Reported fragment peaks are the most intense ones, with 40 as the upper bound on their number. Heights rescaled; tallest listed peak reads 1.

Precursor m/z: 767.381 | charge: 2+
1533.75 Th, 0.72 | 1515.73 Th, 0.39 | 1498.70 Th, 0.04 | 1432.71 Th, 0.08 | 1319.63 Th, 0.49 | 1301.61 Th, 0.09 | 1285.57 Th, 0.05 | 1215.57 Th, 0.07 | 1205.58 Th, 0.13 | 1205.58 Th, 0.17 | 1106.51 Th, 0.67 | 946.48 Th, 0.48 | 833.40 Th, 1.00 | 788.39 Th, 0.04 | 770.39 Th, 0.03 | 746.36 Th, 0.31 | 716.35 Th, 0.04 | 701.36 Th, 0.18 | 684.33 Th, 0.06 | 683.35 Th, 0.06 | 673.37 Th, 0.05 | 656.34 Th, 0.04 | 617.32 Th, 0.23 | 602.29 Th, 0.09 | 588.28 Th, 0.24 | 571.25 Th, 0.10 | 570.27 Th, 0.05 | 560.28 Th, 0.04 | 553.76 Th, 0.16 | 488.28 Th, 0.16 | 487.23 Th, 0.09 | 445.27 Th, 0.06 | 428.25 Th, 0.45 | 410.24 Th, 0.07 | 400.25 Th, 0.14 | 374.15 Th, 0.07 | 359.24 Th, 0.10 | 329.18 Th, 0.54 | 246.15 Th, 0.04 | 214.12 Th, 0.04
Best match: TLNVC[+57.0215]LSEEEIAR
Confidence in the match: confident, 99%
Molecular formula: C63H108N18O24S; Monoisotopic mass: 1532.7505 Da; From protein: Dihydroxy-acid dehydratase (ilvD, B2UR52); Position in protein: 509-521; Protein's organism: Akkermansia muciniphila; Measured neutral mass: 1532.747 Da
What each peak is:
int NV	214.12
y2	246.15
b3	329.18
y3	359.24
int NVC[+57.0215]	374.15
a4	400.25
b4-H2O	410.24
b4	428.25
int LNVC[+57.0215]	487.23
y4	488.28
y9++	553.76
a5	560.28
b5-H2O	570.27
b5-NH3	571.25
b5	588.28
y5	617.32
a6	673.37
b6-H2O	683.35
b6-NH3	684.33
b6	701.36
y6	746.36
b7-H2O	770.39
b7	788.39
y7	833.40
y8	946.48
y9	1106.51
y10	1205.58
y11-H2O	1301.61
y11	1319.63
y12	1432.71
precursor	1533.75

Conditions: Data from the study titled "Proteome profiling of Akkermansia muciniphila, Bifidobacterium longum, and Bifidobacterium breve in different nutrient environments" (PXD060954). Sample source (organism): Akkermansia muciniphila ATCC BAA-835. Conditions of this sample: strain: ATCC BAA-835; treatment: monoculture; medium: BHI base medium; material: cell pellet; time: 24 h. Protease for the digest: trypsin. Tandem mass spectra were obtained on timsTOF Pro.